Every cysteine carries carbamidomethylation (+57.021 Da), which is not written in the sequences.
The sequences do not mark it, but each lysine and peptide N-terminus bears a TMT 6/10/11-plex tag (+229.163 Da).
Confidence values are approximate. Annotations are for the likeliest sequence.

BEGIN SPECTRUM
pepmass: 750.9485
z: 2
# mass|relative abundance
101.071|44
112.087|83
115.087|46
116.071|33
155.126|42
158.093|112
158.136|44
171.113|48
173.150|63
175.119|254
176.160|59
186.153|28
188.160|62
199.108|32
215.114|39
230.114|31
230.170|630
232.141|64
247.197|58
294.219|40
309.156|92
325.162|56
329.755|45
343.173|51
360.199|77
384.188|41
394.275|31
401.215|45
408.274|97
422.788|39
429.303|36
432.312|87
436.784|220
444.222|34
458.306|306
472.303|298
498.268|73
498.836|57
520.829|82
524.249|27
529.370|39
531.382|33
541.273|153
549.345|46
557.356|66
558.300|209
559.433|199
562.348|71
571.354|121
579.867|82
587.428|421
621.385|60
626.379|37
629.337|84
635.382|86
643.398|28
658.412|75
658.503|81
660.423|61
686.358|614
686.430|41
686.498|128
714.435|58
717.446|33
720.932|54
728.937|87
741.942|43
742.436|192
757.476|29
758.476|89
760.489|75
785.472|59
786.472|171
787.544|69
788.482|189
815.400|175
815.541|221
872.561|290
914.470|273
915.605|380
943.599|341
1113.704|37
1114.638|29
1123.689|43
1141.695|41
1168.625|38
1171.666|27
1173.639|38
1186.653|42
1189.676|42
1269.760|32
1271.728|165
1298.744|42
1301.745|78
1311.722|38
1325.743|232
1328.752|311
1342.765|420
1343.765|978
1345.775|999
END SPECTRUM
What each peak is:
y1 +R 175.12
y2 +G 232.14
y3 +Q 360.20
y5 +PT 558.30
y6 +A 629.34
y7 +G 686.36
y8 +E 815.40
y9 +V 914.47
b1 +K 587.43
b2 +V 686.50
b3 +E 815.54
b4 +G 872.56
b5 +A 943.60
b5^2 472.30
b6^2 +P 520.83
b7 +T 1141.70
b7^2 571.35
b8 +Q 1269.76
b8^2 635.38
y1-NH3 158.09
y2-NH3 215.11
y3-NH3 343.17
y4-NH3 444.22
y5-NH3 541.27
b7-H2O 1123.69
b7-H2O^2 562.35
b8-H2O^2 626.38
a1 559.43
a2 658.50
a3 787.54
a5 915.61
a7 1113.70
precursor-H2O^2 741.94
precursor-NH3^2 742.44
int PTQG 384.19
imm. Q 101.07
imm. R-NH3 112.09
cleaved tag 230.17
Suggested sequence: KVEGAPTQGR
Confidence: 99%
Mods: only the fixed ones; Chemical formula: C59[13C]8H115N17[15N]2O19; Calculated mass: 1499.8826 Da; Explained intensity: 48%; Cleavages seen: 9 of 9; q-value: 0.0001; Neutral mass: 1499.882 Da; Order taken from the database: none

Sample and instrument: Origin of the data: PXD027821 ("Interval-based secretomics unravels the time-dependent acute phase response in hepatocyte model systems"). The sample was taken from Homo sapiens. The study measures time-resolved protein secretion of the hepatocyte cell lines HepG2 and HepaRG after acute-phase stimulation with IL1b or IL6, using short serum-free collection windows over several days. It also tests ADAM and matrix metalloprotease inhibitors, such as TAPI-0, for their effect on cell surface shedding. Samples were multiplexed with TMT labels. Recorded for this sample: material: secretome (cell culture supernatant). Proteolysis: trypsin. The mass spectrometer used for acquisition was Q Exactive.